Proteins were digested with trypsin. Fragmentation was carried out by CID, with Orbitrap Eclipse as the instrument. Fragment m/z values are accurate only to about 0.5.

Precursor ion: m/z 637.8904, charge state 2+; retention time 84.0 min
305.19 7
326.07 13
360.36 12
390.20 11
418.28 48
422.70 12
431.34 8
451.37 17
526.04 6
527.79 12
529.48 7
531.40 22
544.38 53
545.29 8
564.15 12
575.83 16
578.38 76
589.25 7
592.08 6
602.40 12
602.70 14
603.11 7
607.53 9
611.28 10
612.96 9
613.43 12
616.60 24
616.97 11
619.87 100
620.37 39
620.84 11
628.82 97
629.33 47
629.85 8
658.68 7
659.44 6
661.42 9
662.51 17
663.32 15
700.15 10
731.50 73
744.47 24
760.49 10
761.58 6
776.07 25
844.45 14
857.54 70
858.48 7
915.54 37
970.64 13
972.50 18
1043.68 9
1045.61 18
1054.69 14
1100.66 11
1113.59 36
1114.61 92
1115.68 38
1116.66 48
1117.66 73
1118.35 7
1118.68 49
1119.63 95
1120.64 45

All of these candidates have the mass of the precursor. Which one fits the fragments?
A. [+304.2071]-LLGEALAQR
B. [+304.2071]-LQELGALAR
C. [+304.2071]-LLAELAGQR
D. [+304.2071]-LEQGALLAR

Choice C ([+304.2071]-LLAELAGQR). Matched b and y ions per candidate: 6 for A, 3 for B, 13 for C and 3 for D.

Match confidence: 0.99
Assignments: {"360.36": "y3", "418.28": "b1", "431.34": "y4", "531.40": "b2", "544.38": "y5", "545.29": "y5 13C", "602.40": "b3", "628.82": "precursor-H2O²⁺", "731.50": "b4", "744.47": "y7", "844.45": "b5", "857.54": "y8", "858.48": "y8 13C", "915.54": "b6", "972.50": "b7", "1100.66": "b8"}